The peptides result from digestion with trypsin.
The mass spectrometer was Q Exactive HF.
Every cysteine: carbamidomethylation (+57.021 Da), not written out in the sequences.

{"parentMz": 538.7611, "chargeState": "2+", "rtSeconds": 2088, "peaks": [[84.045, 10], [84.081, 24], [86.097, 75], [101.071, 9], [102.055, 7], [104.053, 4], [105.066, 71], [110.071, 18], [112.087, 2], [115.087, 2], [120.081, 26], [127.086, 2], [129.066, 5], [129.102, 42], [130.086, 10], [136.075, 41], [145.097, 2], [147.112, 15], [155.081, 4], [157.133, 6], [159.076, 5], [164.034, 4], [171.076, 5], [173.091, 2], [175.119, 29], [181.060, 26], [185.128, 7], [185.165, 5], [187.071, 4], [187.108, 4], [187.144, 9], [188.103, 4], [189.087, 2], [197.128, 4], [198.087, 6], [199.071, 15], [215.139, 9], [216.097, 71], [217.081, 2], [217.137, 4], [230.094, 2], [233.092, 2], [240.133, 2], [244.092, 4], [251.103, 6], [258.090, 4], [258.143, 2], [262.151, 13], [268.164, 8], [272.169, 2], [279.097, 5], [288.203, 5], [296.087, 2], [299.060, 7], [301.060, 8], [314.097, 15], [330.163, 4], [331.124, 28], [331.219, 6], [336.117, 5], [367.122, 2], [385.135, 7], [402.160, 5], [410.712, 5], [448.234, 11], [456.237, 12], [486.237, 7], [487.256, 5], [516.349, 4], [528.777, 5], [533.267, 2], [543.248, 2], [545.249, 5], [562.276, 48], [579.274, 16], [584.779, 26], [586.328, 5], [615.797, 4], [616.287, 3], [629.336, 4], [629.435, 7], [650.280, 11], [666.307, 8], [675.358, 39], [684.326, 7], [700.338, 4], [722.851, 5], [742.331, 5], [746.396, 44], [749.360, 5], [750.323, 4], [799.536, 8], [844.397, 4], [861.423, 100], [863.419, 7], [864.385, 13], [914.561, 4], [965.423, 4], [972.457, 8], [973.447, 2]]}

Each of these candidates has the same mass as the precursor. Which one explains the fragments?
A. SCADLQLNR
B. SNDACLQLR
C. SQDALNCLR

Chosen: C (SQDALNCLR).

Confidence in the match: 99%
Explained peaks:
- y1, 175.119
- y2, 288.203
- y3, 448.234
- y4, 562.276
- y5, 675.358
- y6, 746.396
- y7, 861.423
- b2, 216.097
- b3, 331.124
- b4, 402.160
- y4-NH3, 545.249
- y7-NH3, 844.397
- y8-NH3, 972.457
- y8-H2O²⁺, 486.237
- b2-H2O, 198.087
- b2-NH3, 199.071
- b3-NH3, 314.097
- b4-NH3, 385.135
- a2, 188.103
- internal AL-CO, 157.133
- internal DA-CO, 159.076
- internal AL, 185.128
- internal DA, 187.071
- internal QD, 244.092
- immonium Q-NH3, 84.045
- immonium L/I, 86.097
- immonium Q, 101.071
- immonium R-NH3, 112.087
Further peaks fit a co-eluting peptide: YDGIILAGKK [z=2] - y1 147.112, b2 279.097, b3 336.117, y5 516.349, y6 629.435, y8 799.536, y9 914.561